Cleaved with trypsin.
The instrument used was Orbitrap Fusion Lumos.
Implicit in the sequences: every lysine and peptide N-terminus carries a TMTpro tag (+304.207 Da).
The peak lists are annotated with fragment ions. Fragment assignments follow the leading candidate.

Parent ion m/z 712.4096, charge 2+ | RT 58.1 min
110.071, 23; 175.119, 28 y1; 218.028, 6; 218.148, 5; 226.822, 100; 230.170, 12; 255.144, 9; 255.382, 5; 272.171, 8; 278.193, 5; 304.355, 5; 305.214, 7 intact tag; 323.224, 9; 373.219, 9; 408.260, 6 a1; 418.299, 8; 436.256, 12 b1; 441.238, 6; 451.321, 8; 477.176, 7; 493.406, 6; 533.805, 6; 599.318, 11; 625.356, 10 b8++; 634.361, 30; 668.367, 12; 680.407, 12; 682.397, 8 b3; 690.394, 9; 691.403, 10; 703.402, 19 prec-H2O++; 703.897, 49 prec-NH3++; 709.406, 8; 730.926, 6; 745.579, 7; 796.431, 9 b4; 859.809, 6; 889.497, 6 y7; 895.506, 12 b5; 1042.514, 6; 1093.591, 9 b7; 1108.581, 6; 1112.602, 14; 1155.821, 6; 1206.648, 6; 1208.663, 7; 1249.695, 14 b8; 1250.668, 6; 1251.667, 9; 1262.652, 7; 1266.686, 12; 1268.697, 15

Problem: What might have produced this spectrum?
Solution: MVFNVPTRR
Match probability: 98%
Alternatives: nothing close